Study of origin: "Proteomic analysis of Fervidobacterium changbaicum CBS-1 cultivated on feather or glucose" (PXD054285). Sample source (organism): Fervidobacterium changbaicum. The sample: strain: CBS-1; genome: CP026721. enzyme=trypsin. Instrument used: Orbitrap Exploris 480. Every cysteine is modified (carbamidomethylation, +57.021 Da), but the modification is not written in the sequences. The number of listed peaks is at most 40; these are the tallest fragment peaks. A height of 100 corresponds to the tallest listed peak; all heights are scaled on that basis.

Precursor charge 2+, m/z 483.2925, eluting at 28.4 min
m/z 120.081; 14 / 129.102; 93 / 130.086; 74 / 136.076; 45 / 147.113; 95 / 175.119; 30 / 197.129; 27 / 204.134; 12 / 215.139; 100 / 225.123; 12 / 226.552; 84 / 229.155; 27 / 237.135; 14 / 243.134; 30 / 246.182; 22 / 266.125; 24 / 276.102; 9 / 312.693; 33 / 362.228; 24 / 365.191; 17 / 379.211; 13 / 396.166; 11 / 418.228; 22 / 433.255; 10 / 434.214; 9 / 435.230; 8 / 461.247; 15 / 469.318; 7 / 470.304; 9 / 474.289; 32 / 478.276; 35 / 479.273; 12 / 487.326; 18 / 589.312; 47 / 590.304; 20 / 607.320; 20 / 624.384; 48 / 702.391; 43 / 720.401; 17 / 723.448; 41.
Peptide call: ELVHQLVK (0.99)
Elemental formula: C44H76N12O12; Mass error: -0.1 ppm; Explained intensity: 74%; Source protein: L-lysine 2,3-aminomutase (ablA, A0ABX5QU99); Position in protein: 276-283
Peak annotations: 147.113 y1 +K, 246.182 y2 +V, 487.326 y4 +QL, 624.384 y5 +H, 312.693 y5²⁺, 723.448 y6 +V, 362.228 y6²⁺, 243.134 b2 +EL, 607.320 b5 +VHQ, 720.401 b6 +L, 129.102 y1-H2O, 130.086 y1-NH3, 229.155 y2-NH3, 470.304 y4-NH3, 225.123 b2-H2O, 461.247 b4-H2O, 589.312 b5-H2O, 702.391 b6-H2O, 215.139 a2, 474.289 precursor-H2O²⁺, 237.135 internal VH, 266.125 internal HQ, 365.191 internal VHQ, 379.211 internal HQL, 478.276 internal LVHQ